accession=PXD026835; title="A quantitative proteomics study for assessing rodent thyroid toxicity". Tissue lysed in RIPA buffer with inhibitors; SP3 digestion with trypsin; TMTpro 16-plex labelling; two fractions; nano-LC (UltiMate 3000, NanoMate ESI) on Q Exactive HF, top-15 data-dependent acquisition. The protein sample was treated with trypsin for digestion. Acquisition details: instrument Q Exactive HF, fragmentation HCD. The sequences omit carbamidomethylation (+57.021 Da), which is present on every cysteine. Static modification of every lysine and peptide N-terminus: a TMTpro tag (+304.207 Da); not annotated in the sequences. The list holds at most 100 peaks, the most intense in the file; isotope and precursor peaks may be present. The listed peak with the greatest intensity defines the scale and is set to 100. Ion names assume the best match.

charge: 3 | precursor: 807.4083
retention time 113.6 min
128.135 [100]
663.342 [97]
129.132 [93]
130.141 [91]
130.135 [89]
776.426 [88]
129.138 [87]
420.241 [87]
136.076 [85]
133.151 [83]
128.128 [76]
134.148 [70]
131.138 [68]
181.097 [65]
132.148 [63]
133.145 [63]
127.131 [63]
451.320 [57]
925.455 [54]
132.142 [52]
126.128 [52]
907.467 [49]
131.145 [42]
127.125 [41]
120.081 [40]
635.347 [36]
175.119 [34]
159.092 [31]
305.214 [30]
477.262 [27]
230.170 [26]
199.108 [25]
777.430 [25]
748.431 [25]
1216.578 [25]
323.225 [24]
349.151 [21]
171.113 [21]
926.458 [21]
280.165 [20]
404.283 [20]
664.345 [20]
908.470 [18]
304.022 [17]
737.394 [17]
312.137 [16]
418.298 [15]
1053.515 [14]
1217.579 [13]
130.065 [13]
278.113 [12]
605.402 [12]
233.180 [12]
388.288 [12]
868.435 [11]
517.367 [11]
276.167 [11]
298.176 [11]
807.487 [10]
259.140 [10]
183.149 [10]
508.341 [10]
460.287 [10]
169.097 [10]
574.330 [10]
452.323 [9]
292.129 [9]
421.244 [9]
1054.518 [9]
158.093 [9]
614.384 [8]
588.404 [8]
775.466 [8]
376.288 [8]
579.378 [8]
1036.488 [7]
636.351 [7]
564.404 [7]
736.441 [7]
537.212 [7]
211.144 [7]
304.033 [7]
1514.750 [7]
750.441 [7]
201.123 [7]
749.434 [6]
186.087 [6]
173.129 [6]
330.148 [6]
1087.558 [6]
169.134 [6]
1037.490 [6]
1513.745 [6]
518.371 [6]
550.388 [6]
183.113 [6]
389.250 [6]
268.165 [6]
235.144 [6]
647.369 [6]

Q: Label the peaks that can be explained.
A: 128.135 = reporter; 663.342 = b_3; 129.132 = reporter; 130.141 = reporter; 130.135 = reporter; 776.426 = b_4; 129.138 = reporter; 420.241 = b_1; 136.076 = immonium Y; 133.151 = reporter; 128.128 = reporter; 134.148 = reporter; 131.138 = reporter; 181.097 = PT-H2O internal; 132.148 = reporter; 133.145 = reporter; 127.131 = reporter; 925.455 = y_8; 132.142 = reporter; 126.128 = reporter; 907.467 = b_5; 131.145 = reporter; 127.125 = reporter; 635.347 = a_3; 175.119 = y_1; 159.092 = immonium W; 305.214 = tag ion; 477.262 = b_2; 199.108 = PT internal; 777.430 = b_4 isotope; 748.431 = a_4; 1216.578 = y_10; 349.151 = YQG internal; 171.113 = PT-CO internal; 926.458 = y_8 isotope; 280.165 = PTV-H2O internal; 664.345 = b_3 isotope; 908.470 = b_5 isotope; 737.394 = y_6; 312.137 = MPT-H2O internal; 1053.515 = y_9; 1217.579 = y_10 isotope; 278.113 = YN internal; 868.435 = y_7; 276.167 = y_2; 298.176 = PTV internal; 259.140 = y_2-NH3; 460.287 = y_4; 574.330 = y_5; 292.129 = YQ internal; 421.244 = b_1 isotope; 1054.518 = y_9 isotope; 158.093 = y_1-NH3; 1036.488 = y_9-NH3; 636.351 = a_3 isotope; 1514.750 = y_13 isotope; 201.123 = TV internal; 749.434 = a_4 isotope; 186.087 = QG internal; 173.129 = TV-CO internal; 330.148 = MPT internal; 1087.558 = b_7-H2O; 1037.490 = y_9-NH3 isotope; 1513.745 = y_13; 183.113 = TV-H2O internal; 389.250 = y_3

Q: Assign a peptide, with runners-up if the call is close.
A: N[Deamidated]GWIMPTVYQGMYNAITR
Estimated probability: 99%

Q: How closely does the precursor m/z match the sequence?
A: Computed m/z 807.4069, giving +1.7 ppm error.

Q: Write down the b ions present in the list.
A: b1, b2, b3, b4 and b5.

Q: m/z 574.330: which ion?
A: m/z 574.330: y_5, the last 5 residues (NAITR), charge 1+.